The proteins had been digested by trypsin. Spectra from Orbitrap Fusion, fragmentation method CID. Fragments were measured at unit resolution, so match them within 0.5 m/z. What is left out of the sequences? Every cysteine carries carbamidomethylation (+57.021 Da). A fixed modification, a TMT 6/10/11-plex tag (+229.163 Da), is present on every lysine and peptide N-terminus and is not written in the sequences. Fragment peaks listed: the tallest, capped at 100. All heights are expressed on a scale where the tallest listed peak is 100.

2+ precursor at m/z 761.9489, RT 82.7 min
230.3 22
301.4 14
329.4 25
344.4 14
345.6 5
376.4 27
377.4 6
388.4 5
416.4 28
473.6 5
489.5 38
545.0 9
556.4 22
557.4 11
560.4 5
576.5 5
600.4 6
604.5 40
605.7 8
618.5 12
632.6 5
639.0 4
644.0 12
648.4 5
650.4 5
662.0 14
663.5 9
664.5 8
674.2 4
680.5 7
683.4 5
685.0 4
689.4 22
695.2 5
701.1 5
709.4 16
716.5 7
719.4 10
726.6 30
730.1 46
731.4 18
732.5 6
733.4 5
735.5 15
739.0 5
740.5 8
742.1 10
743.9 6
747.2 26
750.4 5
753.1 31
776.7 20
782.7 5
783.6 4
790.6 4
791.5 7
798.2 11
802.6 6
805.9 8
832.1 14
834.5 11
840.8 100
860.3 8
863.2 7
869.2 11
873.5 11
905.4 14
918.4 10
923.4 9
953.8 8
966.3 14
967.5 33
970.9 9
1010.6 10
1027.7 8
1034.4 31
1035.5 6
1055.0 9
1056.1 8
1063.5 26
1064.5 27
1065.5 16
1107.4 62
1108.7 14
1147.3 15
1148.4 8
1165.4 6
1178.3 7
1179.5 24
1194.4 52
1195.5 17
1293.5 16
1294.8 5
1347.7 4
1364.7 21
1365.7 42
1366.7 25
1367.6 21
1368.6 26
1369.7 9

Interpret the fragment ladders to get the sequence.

Precursor (2+) at m/z 761.9489: neutral mass 1521.883 Da.

The y ions, taken from the C-terminus, build up from water plus a proton (19.018):
y1 376.4: +357.4 = K(+229.16)
y2 489.5: +113.1 = L/I
y3 618.5: +129.0 = E
y4 689.4: +70.9 = A
y5 776.7: +87.3 = S
y6 923.4: +146.7 = F
y7 1010.6: +87.2 = S
y8 1107.4: +96.8 = P
y9 1194.4: +87.0 = S
Final y -> MH+: 328.5 = V with the terminal +229.16

b series (read from the N-terminus; start 1.007, a proton):
b1 329.4: +328.4 = V with the terminal +229.16
b2 416.4: +87.0 = S
b 747.2: +330.8 = an unresolved gap
b 834.5: +87.3 = S
b 905.4: +70.9 = A
b 1034.4: +129.0 = E
Subtracting water and the last b ion from MH+: 470.5 = a mass that would fit K(+229.16) + L/I

For the matched peptide, VSPSFSAELK, the calculated mass is 1521.881 Da. The steps do not tell L from I, so the letters chosen there are not shown by the ladders.

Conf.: 99%
Assignments:
301.4  a1
329.4  b1
376.4  y1
377.4  y1 iso1
388.4  a2
416.4  b2
489.5  y2
618.5  y3
689.4  y4
747.2  b5
753.1  precursor-H2O++
776.7  y5
834.5  b6
905.4  b7
923.4  y6
1010.6  y7
1034.4  b8
1035.5  b8 iso1
1107.4  y8
1194.4  y9
1195.5  y9 iso1